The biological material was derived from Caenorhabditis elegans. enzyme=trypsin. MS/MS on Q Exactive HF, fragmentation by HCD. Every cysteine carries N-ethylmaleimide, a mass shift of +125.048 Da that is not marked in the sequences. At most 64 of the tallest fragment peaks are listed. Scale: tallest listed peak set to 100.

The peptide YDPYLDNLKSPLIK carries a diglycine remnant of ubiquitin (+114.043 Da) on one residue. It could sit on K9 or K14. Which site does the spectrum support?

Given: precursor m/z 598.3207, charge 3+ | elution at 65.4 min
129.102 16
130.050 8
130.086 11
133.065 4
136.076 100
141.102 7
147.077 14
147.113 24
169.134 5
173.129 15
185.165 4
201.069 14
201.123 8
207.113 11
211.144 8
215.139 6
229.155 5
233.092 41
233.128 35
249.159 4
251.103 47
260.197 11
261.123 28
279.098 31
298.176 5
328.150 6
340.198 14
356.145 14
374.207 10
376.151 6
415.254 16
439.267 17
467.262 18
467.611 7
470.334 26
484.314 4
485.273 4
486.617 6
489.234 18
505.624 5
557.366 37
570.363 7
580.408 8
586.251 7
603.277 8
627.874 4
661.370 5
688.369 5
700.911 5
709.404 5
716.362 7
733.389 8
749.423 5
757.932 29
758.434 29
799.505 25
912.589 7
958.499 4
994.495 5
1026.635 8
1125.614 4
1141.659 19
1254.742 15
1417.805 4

On the basis of y1 at 147.113, y4 at 470.334 and y5 at 557.366, the site that fits is K9, not K14. The peptide is YDPYLDNLK(gg)SPLIK, with the modification on K9.

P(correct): 99%
Assigned peaks: {"y1-H2O": 129.102, "y1-NH3": 130.086, "immonium Y": 136.076, "y1": 147.113, "int. PL": 211.144, "int. PY-CO": 233.128, "a2": 251.103, "y2": 260.197, "int. PY": 261.123, "b2": 279.098, "int. SPL": 298.176, "int. PYL": 374.207, "b3": 376.151, "y4": 470.334, "int. DPYL": 489.234, "y12^3": 505.624, "y5": 557.366, "int. PYLDN": 603.277, "y10^2": 627.874, "y11^2": 709.404, "int. PYLDNL": 716.362, "y12-NH3^2": 749.423, "y12^2": 757.932, "y12^2 isotope": 758.434, "y6": 799.505, "y7": 912.589, "y8": 1026.635, "y9": 1141.659, "y10": 1254.742, "y11": 1417.805}